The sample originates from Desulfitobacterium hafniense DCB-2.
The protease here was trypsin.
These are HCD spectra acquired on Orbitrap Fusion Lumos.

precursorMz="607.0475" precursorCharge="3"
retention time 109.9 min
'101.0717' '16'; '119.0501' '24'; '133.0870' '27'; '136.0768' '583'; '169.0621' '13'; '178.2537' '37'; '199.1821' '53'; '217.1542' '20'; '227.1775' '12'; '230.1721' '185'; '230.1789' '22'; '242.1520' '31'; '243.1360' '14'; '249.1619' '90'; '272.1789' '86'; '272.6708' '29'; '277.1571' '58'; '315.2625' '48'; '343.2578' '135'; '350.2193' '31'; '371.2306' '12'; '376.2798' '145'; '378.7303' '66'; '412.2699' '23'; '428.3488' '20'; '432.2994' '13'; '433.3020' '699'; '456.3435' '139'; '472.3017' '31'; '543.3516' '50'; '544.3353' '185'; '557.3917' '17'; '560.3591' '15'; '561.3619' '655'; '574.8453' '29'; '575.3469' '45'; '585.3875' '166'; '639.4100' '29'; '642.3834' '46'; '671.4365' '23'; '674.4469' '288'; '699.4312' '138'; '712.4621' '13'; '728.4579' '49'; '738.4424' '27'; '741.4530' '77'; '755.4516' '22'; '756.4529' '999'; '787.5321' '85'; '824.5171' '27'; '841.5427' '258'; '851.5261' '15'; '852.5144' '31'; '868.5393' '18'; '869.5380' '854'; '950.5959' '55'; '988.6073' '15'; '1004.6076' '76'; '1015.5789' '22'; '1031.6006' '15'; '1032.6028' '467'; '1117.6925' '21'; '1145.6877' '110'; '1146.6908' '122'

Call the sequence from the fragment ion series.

Precursor at m/z 607.0475 and 3+, hence neutral mass 1818.121 Da.

Reading the y ions from the C-terminus, with water plus a proton (19.018) as the start:
y1 376.2798: +357.2620 = K(+229.16)
y2 433.3020: +57.0222 = G
y3 561.3619: +128.0599 = Q
y4 674.4469: +113.0850 = L/I
y5 787.5321: +113.0852 = L/I
y6 950.5959: +163.0638 = Y
From the end of the y ladder to the whole peptide (MH+): 868.53 = a gap of unknown composition

b series, N-terminal end first, starting from the mass of a proton (1.007):
b1 343.2578: +342.2505 = L/I with the terminal +229.16
b2 456.3435: +113.0857 = L/I
b3 585.3875: +129.0440 = E
b4 699.4312: +114.0437 = N
b5 756.4529: +57.0217 = G
b6 869.5380: +113.0851 = L/I
b7 1032.6028: +163.0648 = Y
b8 1145.6877: +113.0849 = L/I

Spectrum assigned to [+229.1629]-LIENGIYLIQGK[+229.1629] (calc. 1818.102 Da). Note that the steps do not separate L from I.

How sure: 99%
Annotated peaks: imm Q (101.0717); imm Y (136.0768); LI-28 internal (199.1821); y2^2 (217.1542); LI internal (227.1775); intact tag (230.1721); IQ internal (242.1520); IE internal (243.1360); IY-28 internal (249.1619); y3-17^2 (272.6708); IY internal (277.1571); a1 (315.2625); b1 (343.2578); y1 (376.2798); a2 (428.3488); y2 (433.3020); b2 (456.3435); y3-18 (543.3516); y3-17 (544.3353); a3 (557.3917); y3 (561.3619); b3 (585.3875); a4 (671.4365); y4 (674.4469); b4 (699.4312); a5 (728.4579); b5-18 (738.4424); b5 (756.4529); y5 (787.5321); a6 (841.5427); b6-18 (851.5261); b6-17 (852.5144); b6 (869.5380); y6 (950.5959); a7 (1004.6076); b7-17 (1015.5789); b7 (1032.6028); a8 (1117.6925); b8 (1145.6877); b8+i (1146.6908)